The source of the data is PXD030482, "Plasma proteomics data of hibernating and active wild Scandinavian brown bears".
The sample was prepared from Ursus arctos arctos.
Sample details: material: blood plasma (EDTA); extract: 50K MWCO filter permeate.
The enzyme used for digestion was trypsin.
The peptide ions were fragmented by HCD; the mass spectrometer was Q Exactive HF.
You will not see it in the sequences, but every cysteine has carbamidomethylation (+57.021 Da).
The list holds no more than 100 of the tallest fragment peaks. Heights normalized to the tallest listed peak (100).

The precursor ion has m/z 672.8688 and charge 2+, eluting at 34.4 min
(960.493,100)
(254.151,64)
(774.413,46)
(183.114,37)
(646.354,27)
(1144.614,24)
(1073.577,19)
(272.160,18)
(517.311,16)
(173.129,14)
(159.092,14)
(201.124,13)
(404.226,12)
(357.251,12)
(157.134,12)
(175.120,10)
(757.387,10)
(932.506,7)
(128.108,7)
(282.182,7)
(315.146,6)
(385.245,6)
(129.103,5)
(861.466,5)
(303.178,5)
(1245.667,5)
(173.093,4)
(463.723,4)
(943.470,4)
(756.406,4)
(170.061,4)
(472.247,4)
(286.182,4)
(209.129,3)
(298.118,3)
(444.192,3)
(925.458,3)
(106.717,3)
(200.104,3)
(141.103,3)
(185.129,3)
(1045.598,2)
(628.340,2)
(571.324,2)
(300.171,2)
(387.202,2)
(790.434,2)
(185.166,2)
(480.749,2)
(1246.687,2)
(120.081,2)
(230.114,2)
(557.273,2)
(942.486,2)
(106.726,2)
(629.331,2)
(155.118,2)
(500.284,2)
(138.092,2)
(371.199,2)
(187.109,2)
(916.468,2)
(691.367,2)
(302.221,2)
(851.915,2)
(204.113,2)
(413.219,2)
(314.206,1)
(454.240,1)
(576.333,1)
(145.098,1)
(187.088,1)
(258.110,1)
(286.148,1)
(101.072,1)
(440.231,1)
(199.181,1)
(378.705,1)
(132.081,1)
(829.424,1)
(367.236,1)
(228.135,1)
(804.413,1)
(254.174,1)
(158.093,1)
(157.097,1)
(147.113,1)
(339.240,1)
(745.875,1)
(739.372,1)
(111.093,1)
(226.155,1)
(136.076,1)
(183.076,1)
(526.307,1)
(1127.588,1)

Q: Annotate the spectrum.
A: 175.120 -> y1 +R; 303.178 -> y2 +Q; 404.226 -> y3 +T; 517.311 -> y4 +L; 646.354 -> y5 +E; 774.413 -> y6 +Q; 960.493 -> y7 +W; 480.749 -> y7²⁺; 1073.577 -> y8 +I; 1144.614 -> y9 +A; 1245.667 -> y10 +T; 201.124 -> b2 +VT; 272.160 -> b3 +A; 385.245 -> b4 +I; 571.324 -> b5 +W; 158.093 -> y1-NH3; 286.148 -> y2-NH3; 387.202 -> y3-NH3; 500.284 -> y4-NH3; 628.340 -> y5-H2O; 629.331 -> y5-NH3; 756.406 -> y6-H2O; 757.387 -> y6-NH3; 378.705 -> y6-H2O²⁺; 942.486 -> y7-H2O; 943.470 -> y7-NH3; 1127.588 -> y9-NH3; 183.114 -> b2-H2O; 254.151 -> b3-H2O; 367.236 -> b4-H2O; 173.129 -> a2; 357.251 -> a4; 145.098 -> internal-TA-CO; 157.134 -> internal-AI-CO; 173.093 -> internal-TA; 185.129 -> internal-AI; 230.114 -> internal-TQ; 258.110 -> internal-QE; 300.171 -> internal-IW; 315.146 -> internal-WQ; 444.192 -> internal-WQE; 557.273 -> internal-IWQE; 101.072 -> imm. Q; 159.092 -> imm. W

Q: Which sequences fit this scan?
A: VTAIWQELTQR
Posterior probability: 0.99
Another precursor seems to contribute: VSLLAAVDEATKK, 2+, precursor 672.89. Ions: 147.113 -> y1; 187.109 -> b2; 576.333 -> y5; 691.367 -> y6; 790.434 -> y7; 861.466 -> y8; 932.506 -> y9; 1045.598 -> y10